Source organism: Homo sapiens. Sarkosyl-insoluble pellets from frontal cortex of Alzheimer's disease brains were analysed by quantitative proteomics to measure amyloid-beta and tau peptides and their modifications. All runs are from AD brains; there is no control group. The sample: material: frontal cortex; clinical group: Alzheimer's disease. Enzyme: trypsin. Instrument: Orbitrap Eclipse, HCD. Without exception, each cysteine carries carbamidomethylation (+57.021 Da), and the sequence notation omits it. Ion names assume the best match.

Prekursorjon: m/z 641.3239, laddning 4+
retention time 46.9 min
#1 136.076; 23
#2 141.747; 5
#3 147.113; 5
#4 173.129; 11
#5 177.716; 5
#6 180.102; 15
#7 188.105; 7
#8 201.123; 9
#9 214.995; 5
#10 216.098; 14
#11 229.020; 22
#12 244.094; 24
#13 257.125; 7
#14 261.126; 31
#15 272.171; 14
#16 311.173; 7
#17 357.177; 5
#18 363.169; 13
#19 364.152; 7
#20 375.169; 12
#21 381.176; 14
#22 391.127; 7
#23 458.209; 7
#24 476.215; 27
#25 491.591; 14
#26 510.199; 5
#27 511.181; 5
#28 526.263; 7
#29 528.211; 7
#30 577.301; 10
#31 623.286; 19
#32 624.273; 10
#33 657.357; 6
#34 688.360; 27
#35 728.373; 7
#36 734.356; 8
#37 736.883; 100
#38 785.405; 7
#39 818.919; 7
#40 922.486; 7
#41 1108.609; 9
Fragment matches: 136.076: Imm-Y | 173.129: LS-CO internal | 201.123: LS internal | 216.098: a3 | 244.094: b3 | 257.125: QQ internal | 272.171: y2 | 357.177: b4 | 491.591: y12(3+) | 526.263: y8(2+) | 657.357: y5 | 688.360: y11(2+) | 728.373: y12-NH3(2+) | 736.883: y12(2+) | 922.486: y7
Likeliest peptide: GDALSLQQNYPPVQEHQQKEPR
Assignment confidence: probable
PTMs: none
Chemical formula: C110H172N34O37
Mass error: +1.6 ppm
Intensity explained: 50%
Protein match: Protein FAM171A1 (FAM171A1, Q5VUB5)
Location: 757-778
Measured neutral mass: 2561.266 Da